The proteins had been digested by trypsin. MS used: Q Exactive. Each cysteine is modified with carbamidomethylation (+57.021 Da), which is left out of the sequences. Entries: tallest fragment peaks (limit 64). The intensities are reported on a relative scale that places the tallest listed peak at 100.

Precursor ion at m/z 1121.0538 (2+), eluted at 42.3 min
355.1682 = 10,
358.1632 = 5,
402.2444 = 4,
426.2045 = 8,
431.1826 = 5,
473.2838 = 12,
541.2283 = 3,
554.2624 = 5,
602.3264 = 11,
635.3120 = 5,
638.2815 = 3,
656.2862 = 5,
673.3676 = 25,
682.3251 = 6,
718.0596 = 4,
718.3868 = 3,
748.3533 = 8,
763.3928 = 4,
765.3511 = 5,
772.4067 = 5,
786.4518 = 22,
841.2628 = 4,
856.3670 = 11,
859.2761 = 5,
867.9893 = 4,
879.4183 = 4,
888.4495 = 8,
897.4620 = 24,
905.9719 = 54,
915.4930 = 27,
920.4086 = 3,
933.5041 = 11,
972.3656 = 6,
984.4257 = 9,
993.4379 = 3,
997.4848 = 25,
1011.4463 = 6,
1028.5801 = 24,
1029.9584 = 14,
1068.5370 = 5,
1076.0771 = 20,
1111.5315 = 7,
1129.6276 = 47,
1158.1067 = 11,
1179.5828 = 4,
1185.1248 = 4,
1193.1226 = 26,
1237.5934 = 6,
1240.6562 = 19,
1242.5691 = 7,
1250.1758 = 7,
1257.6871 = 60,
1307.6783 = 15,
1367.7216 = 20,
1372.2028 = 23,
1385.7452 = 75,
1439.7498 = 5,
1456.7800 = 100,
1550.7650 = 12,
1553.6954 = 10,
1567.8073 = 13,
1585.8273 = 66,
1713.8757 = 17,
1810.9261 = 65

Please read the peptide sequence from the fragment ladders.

The precursor sits at m/z 1121.0538 with charge 2+, so the neutral mass is 2240.093 Da.

y-ion ladder, read starting at the C-terminus, from H2O plus a proton (19.018):
y? 402.2444: +383.2266 = an unassigned stretch
y? 473.2838: +71.0394 = A
y? 602.3264: +129.0426 = E
y? 673.3676: +71.0412 = A
y? 786.4518: +113.0842 = L/I
y? 915.4930: +129.0412 = E
y? 1028.5801: +113.0871 = L/I
y? 1129.6276: +101.0475 = T
y? 1257.6871: +128.0595 = Q
y? 1385.7452: +128.0581 = Q
y? 1456.7800: +71.0348 = A
y? 1585.8273: +129.0473 = E
y? 1713.8757: +128.0484 = Q
y? 1810.9261: +97.0504 = P
From the final y ion to the full peptide (MH+): 430.17 = an unassigned stretch

Start at 1.007 (a proton) and follow the b series from the N-terminus:
b? 431.1826: +430.1753 = an unassigned stretch
b? 656.2862: +225.1036 = a gap that may be P + Q (this step gives no order)
b? 856.3670: +200.0808 = a gap that may be A + E (this step gives no order)
b? 984.4257: +128.0587 = Q

These steps get as far as <gap 430.1753>PQEAQQTLELAEA<gap 383.2266>, leaving the gaps open. L stands for leucine or isoleucine, which have the same mass.

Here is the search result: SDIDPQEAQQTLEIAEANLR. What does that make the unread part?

Gap 430.1753 -> SDID (430.170)
Gap 383.2266 -> NLR (383.228)
Whole peptide: calculated 2240.092 Da, measured 2240.093.

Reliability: 99%
Labelled peaks: 402.24 y3; 431.18 b4; 473.28 y4; 554.26 PQEAQ internal; 602.33 y5; 638.28 b6-18; 656.29 b6; 673.37 y6; 786.45 y7; 856.37 b8; 905.97 y16(2+); 915.49 y8; 984.43 b9; 1028.58 y9; 1068.54 y19-18(2+); 1129.63 y10; 1240.66 y11-17; 1257.69 y11; 1367.72 y12-18; 1385.75 y12; 1439.75 y13-17; 1456.78 y13; 1567.81 y14-18; 1585.83 y14; 1713.88 y15; 1810.93 y16